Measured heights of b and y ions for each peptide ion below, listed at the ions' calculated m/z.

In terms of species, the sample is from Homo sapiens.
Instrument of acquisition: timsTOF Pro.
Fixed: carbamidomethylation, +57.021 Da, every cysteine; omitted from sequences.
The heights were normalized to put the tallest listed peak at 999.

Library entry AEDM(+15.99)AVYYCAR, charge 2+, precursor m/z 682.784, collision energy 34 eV
mz 406.187 intensity 999 (y3)
mz 534.186 intensity 741 (b5)
mz 569.250 intensity 88 (y4)
mz 633.255 intensity 877 (b6)
mz 732.313 intensity 741 (y5)
mz 796.318 intensity 557 (b7)

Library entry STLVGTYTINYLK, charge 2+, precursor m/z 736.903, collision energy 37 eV
mz 302.171 intensity 286 (b3)
mz 401.239 intensity 154 (b4)
mz 423.260 intensity 197 (y3)
mz 458.261 intensity 209 (b5)
mz 537.303 intensity 237 (y4)
mz 559.309 intensity 264 (b6)
mz 650.387 intensity 117 (y5)
mz 722.372 intensity 154 (b7)
mz 751.435 intensity 363 (y6)
mz 914.498 intensity 357 (y7)
mz 1015.546 intensity 310 (y8)
mz 1072.567 intensity 999 (y9)
mz 1171.636 intensity 203 (y10)
mz 1284.720 intensity 200 (y11)

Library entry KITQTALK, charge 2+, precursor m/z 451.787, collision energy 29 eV
mz 260.197 intensity 999 (y2)
mz 331.234 intensity 454 (y3)
mz 432.282 intensity 378 (y4)
mz 560.340 intensity 335 (y5)
mz 572.340 intensity 320 (b5)
mz 643.377 intensity 239 (b6)
mz 661.388 intensity 965 (y6)
mz 756.461 intensity 464 (b7)
mz 774.472 intensity 650 (y7)

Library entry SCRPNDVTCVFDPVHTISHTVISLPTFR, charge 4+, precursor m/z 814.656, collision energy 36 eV
mz 365.650 intensity 902 (b6++)
mz 415.185 intensity 825 (b7++)
mz 520.288 intensity 728 (y4)
mz 545.724 intensity 999 (b9++)
mz 585.835 intensity 562 (y10++)
mz 595.258 intensity 618 (b10++)
mz 615.267 intensity 236 (b5)
mz 629.351 intensity 846 (y11++)
mz 720.404 intensity 493 (y6)
mz 726.306 intensity 486 (b12++)
mz 730.294 intensity 409 (b6)
mz 829.362 intensity 548 (b7)
mz 833.488 intensity 493 (y7)
mz 903.007 intensity 506 (y16++)
mz 930.410 intensity 257 (b8)
mz 932.556 intensity 430 (y8)
mz 943.420 intensity 166 (b16++)
mz 960.521 intensity 659 (y17++)
mz 1033.604 intensity 395 (y9)
mz 1034.055 intensity 389 (y18++)
mz 1043.478 intensity 583 (b18++)
mz 1083.589 intensity 597 (y19++)
mz 1090.440 intensity 368 (b9)
mz 1257.695 intensity 354 (y11)
mz 1370.779 intensity 173 (y12)

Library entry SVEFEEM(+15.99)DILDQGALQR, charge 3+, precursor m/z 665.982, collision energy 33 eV
mz 316.150 intensity 544 (b3)
mz 450.749 intensity 999 (y8++)
mz 463.219 intensity 310 (b4)
mz 544.320 intensity 317 (y5)
mz 592.261 intensity 854 (b5)
mz 638.322 intensity 262 (y11++)
mz 672.379 intensity 661 (y6)
mz 721.304 intensity 544 (b6)
mz 787.406 intensity 641 (y7)
mz 900.490 intensity 455 (y8)
mz 983.366 intensity 503 (b8)
mz 1128.601 intensity 269 (y10)

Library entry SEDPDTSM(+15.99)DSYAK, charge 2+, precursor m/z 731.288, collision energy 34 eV
mz 332.109 intensity 999 (b3)
mz 583.272 intensity 576 (y5)
mz 817.340 intensity 972 (y7)
mz 918.387 intensity 558 (y8)
mz 1130.467 intensity 756 (y10)
mz 1245.494 intensity 738 (y11)

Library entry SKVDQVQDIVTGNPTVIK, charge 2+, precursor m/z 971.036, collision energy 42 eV
mz 430.230 intensity 999 (b4)
mz 557.366 intensity 329 (y5)
mz 558.288 intensity 297 (b5)
mz 657.357 intensity 612 (b6)
mz 671.409 intensity 450 (y6)
mz 785.415 intensity 342 (b7)
mz 829.478 intensity 320 (y8)
mz 900.442 intensity 576 (b8)
mz 928.546 intensity 59 (y9)
mz 1013.526 intensity 387 (b9)
mz 1041.630 intensity 135 (y10)
mz 1112.595 intensity 387 (b10)
mz 1156.657 intensity 203 (y11)
mz 1383.784 intensity 166 (y13)
mz 1384.707 intensity 216 (b13)